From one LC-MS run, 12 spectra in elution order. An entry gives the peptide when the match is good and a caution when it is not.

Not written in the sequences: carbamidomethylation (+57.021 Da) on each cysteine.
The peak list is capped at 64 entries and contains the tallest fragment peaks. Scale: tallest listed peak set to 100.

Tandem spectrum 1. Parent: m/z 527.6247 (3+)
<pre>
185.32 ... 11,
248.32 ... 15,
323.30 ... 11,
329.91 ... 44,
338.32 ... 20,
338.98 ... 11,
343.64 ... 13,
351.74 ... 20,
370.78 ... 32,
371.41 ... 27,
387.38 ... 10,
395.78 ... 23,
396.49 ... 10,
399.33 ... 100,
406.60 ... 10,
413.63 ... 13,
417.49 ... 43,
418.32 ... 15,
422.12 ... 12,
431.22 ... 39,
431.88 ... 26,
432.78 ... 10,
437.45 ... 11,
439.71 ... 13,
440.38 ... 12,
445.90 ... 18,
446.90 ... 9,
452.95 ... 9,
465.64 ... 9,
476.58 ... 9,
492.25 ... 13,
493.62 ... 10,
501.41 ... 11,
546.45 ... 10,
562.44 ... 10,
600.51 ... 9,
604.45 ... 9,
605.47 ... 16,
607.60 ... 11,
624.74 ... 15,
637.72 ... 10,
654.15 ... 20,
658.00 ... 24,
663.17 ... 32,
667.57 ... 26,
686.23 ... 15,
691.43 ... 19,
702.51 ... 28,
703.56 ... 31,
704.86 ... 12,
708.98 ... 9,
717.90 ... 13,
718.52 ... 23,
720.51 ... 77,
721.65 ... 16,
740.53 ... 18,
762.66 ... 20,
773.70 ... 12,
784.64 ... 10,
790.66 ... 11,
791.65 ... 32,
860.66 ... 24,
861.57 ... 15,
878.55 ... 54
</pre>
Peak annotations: no ion series assigned
What it could be: unidentified

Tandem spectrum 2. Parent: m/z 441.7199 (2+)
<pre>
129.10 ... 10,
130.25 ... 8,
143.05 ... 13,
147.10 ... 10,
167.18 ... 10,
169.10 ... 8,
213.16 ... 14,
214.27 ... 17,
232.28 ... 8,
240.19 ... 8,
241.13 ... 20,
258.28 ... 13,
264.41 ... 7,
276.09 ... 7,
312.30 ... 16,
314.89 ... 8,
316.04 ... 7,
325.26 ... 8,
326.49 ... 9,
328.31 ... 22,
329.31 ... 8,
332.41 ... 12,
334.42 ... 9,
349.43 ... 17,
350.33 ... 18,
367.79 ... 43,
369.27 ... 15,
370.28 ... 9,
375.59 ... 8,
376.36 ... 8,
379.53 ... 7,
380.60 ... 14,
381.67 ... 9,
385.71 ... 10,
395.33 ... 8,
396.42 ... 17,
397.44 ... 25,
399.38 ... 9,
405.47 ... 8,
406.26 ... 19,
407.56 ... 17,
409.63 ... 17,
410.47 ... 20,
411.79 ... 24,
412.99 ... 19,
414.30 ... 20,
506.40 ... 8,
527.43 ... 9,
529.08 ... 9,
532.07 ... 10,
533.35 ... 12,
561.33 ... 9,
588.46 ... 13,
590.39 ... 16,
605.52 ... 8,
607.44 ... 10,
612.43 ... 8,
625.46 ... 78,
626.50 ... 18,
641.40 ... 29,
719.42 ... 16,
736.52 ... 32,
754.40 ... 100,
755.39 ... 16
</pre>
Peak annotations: no ion series assigned
What it could be: unassigned

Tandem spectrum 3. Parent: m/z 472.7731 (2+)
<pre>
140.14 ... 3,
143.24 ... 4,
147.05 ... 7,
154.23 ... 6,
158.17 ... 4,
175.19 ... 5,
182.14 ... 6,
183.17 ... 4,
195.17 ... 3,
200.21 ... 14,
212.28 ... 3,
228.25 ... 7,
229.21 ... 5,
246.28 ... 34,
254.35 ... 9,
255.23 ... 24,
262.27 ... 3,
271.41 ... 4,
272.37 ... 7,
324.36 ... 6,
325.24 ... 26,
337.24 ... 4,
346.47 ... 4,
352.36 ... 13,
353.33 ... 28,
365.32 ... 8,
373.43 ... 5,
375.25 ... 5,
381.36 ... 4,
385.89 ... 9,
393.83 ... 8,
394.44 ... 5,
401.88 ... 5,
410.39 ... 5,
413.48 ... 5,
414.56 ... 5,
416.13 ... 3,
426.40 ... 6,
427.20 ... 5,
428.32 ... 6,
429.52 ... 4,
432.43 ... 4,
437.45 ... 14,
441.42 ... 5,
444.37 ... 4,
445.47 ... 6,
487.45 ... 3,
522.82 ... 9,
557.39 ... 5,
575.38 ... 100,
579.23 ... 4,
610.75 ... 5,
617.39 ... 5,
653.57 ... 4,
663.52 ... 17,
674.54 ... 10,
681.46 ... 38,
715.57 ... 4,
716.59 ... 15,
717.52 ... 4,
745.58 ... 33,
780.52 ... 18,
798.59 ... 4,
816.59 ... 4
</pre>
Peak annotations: y2 246.28 | y3 375.25 | y5 575.38 | y6 674.54 | y7 745.58 | y8 816.59 | b2 200.21 | y2-18 228.25 | y4-18 444.37 | y5-18 557.39 | b2-18 182.14 | b3-17 254.35 | b4-18 352.36 | b4-17 353.33 | b7-18 681.46 | b8-18 780.52
What it could be:
* QAAVLSEVK - 95%
Backbone bonds with an ion: 6 of 8

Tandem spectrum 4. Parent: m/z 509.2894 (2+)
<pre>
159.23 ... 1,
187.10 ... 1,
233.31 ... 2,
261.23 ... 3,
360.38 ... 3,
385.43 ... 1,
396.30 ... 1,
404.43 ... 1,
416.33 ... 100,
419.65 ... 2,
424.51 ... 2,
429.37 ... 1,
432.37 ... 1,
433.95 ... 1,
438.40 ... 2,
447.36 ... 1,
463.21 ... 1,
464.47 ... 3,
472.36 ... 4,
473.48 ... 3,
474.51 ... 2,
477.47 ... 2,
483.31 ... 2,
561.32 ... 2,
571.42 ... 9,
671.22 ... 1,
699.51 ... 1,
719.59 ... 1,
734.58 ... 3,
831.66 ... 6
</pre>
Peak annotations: no ion series assigned
What it could be: no confident match

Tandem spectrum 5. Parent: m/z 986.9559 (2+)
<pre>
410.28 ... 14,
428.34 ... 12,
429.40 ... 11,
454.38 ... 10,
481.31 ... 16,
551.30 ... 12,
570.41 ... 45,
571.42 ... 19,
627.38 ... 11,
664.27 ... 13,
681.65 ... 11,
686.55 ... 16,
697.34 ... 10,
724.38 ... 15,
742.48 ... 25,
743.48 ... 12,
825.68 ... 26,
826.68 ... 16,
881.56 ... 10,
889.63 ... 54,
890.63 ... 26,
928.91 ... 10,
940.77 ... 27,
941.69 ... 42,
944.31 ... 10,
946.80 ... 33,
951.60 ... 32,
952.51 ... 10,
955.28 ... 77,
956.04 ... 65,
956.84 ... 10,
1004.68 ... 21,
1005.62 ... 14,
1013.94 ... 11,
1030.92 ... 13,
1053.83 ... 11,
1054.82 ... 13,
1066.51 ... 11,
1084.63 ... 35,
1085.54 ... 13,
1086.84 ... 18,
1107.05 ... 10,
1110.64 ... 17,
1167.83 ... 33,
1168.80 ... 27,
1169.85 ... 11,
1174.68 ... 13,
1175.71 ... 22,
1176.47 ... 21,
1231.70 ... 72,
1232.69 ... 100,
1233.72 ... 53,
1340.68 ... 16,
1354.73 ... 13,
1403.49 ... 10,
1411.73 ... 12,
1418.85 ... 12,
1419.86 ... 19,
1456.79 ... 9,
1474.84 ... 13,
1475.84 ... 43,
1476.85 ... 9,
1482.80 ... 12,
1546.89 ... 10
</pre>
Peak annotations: y6 570.41 | y9 889.63 | y10 1004.68 | y12 1174.68 | y13 1231.70 | y15 1474.84 | b5 428.34 | b8 742.48 | b12 1084.63 | y15-18 1456.79 | b5-18 410.28 | b6-18 481.31 | b8-18 724.38 | b11-18 951.60 | b12-18 1066.51 | y6 M+1 571.42 | b8 M+1 743.48 | y9 M+1 890.63 | b11-18 M+1 952.51 | y10 M+1 1005.62 | b12 M+1 1085.54
What it could be:
* GPTGDAGWGGIDGM[Oxidation]DGLVGPK - 90%
Backbone bonds with an ion: 7 of 20

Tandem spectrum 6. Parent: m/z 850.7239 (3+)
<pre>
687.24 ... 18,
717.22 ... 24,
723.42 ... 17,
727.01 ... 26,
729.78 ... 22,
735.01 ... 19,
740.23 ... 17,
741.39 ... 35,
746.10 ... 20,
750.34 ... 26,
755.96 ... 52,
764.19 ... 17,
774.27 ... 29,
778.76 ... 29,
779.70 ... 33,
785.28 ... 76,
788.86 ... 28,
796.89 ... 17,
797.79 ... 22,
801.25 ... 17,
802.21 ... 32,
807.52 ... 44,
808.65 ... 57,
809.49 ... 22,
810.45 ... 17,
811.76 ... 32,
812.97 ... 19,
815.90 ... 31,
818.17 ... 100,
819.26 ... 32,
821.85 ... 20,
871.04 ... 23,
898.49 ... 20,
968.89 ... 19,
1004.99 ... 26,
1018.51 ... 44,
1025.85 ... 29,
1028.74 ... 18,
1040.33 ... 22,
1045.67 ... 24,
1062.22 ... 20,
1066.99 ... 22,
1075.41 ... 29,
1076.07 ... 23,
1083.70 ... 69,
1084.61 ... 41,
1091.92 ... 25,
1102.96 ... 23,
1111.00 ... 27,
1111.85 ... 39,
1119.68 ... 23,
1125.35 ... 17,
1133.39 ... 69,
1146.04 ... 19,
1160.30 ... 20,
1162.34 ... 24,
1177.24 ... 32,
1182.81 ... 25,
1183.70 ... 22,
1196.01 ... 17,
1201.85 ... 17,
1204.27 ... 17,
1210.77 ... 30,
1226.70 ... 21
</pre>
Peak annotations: no ion series assigned
What it could be: none found

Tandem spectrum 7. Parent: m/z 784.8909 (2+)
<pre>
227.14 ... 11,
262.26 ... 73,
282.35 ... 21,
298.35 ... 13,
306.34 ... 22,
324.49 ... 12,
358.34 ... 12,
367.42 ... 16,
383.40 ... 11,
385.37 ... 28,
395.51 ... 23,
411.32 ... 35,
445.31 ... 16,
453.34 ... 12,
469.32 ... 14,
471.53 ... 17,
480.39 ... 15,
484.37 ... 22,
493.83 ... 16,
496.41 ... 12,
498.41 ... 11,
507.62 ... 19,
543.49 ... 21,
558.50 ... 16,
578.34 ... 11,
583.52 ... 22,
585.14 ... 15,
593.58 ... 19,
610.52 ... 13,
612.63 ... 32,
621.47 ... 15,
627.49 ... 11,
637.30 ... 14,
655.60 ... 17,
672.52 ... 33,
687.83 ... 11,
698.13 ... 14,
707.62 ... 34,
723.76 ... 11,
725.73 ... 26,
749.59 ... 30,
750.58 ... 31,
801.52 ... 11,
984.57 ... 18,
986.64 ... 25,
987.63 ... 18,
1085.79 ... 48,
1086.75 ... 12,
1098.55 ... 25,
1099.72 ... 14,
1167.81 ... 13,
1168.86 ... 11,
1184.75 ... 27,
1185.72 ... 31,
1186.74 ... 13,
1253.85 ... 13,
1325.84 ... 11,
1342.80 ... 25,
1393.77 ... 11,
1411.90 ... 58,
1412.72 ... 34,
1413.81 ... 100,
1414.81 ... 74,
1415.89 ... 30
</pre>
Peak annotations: no ion series assigned
What it could be: no peptide assigned

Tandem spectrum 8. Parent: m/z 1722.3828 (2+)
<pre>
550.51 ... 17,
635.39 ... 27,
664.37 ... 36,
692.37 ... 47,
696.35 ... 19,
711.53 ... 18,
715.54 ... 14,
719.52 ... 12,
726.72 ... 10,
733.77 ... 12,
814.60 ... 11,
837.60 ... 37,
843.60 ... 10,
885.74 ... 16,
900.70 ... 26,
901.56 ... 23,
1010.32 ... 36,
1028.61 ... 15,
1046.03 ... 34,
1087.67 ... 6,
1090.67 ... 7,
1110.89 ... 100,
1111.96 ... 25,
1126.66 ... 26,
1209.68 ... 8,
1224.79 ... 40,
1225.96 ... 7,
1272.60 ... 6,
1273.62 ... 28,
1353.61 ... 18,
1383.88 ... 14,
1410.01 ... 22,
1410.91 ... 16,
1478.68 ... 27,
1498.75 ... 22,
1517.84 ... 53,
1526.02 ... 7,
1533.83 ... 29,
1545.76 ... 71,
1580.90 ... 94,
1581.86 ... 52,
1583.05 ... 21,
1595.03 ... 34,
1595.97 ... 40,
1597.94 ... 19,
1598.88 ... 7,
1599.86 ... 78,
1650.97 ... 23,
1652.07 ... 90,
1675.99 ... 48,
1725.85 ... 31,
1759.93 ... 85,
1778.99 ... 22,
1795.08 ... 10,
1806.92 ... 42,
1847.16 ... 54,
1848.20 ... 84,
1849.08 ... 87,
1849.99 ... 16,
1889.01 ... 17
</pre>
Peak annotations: y7 726.72 | y9 900.70 | y11 1110.89 | y12 1224.79 | y17 1650.97 | y19 1847.16 | y27^2 1273.62 | b13 1126.66 | b17 1498.75 | b18 1597.94 | b8-18 711.53 | y11 M+1 1111.96 | y12 M+1 1225.96 | b18 M+1 1598.88
What it could be:
* GQSQTGGIGIAGVGNSNVPVGANPSNPISSVVGPQAR - 90%
Backbone bonds with an ion: 9 of 36

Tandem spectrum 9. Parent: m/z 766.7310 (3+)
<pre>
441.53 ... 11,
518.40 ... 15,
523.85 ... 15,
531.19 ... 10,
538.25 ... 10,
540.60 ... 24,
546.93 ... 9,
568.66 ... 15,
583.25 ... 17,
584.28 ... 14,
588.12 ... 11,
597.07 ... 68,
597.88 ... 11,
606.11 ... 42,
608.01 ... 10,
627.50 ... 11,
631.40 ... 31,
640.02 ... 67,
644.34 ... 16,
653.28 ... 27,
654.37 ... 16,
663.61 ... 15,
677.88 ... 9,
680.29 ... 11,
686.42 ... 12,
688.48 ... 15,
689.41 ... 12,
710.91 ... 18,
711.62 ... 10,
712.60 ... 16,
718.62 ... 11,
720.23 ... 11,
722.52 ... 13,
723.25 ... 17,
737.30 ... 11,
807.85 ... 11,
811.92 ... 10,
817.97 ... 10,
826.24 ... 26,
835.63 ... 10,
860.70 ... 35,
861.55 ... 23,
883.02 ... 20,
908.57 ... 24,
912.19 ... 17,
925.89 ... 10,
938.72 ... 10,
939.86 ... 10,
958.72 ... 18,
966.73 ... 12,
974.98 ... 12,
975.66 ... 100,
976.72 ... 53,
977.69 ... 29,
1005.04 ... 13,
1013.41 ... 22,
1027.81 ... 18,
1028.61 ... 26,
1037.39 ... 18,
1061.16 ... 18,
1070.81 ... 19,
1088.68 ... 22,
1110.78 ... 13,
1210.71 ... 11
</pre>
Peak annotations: no ion series assigned
What it could be: not identified

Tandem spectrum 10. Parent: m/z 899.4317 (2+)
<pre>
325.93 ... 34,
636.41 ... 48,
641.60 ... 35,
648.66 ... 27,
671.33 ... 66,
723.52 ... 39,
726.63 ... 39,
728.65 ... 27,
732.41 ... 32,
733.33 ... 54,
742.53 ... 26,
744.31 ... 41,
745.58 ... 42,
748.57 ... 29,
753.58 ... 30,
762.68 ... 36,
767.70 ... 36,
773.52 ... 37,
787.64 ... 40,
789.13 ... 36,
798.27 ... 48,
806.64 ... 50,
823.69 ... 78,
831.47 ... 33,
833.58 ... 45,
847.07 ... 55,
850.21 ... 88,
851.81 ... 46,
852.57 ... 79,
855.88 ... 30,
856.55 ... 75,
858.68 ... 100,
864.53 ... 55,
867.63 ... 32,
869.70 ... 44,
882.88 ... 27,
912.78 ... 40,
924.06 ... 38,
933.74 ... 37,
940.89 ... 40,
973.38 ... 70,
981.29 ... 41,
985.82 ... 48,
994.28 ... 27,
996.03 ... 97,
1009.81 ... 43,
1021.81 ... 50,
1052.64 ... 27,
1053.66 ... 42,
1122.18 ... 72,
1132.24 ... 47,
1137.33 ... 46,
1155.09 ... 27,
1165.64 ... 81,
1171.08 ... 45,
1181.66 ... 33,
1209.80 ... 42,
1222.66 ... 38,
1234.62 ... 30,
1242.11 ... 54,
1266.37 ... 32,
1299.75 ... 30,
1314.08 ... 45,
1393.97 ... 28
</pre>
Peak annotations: no ion series assigned
What it could be: no peptide assigned

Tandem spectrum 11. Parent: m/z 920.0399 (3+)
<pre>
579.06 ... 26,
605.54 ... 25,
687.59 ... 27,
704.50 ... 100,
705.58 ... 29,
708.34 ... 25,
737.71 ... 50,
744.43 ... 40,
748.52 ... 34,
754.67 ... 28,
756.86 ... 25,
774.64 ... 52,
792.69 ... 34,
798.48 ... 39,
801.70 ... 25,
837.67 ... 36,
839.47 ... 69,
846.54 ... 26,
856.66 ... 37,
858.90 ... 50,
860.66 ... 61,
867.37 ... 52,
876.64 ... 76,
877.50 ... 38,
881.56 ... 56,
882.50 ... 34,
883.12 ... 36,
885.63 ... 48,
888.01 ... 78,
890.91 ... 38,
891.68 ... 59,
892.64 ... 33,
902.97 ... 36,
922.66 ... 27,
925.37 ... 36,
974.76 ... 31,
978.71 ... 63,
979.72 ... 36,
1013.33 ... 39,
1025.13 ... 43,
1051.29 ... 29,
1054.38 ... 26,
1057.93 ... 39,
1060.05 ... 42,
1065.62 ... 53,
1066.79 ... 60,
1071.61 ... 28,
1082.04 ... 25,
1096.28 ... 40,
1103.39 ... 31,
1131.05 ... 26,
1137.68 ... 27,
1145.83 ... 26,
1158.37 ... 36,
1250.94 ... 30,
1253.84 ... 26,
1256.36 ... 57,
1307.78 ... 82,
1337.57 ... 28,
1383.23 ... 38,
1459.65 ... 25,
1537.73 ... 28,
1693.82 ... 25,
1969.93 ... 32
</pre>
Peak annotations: y6 744.43 | y7 891.68 | y8 978.71 | y9 1065.62 | y16^2 902.97 | b8 839.47 | b14 1459.65 | b16 1693.82 | b17^2 890.91 | y21-18^2 1137.68 | y7 M+1 892.64 | y8 M+1 979.72
What it could be:
* YTDSNGNSDDMDGSSFSSFYSSFIK - 90%
Backbone bonds with an ion: 7 of 24

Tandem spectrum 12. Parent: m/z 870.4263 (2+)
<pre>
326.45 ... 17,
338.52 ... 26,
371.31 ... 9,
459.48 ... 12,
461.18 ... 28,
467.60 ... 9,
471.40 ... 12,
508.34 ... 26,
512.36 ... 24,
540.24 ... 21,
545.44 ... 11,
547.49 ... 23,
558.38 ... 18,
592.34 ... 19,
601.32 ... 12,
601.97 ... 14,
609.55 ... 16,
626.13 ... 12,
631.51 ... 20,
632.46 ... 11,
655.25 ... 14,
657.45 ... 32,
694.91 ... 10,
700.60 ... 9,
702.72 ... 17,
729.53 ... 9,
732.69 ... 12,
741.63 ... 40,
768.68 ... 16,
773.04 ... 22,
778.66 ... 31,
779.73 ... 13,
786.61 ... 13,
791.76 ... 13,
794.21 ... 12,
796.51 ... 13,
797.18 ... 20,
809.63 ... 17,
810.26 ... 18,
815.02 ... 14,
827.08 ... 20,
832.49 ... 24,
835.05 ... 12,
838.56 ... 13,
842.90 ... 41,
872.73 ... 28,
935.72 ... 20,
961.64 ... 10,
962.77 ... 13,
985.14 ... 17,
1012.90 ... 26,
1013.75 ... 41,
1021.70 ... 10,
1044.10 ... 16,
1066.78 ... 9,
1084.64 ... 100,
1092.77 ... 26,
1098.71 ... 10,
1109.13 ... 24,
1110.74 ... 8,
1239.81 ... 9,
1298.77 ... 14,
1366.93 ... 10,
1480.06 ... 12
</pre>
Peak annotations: y5 631.51 | y6 778.66 | b4 471.40 | b5 657.45 | b8 962.77 | a6 700.60 | y5 M+1 632.46 | y6 M+1 779.73
What it could be:
* ILEDWASFFPLCNK - 45%

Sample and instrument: The sample was sourced from Drosophila melanogaster. The sample: strain: S2; material: cells, immunoprecipitated gel band. The digest was prepared with trypsin. The measurements used LTQ Orbitrap Elite as the mass spectrometer and CID for fragmentation. Fragments were measured at unit resolution, so match them within 0.5 m/z.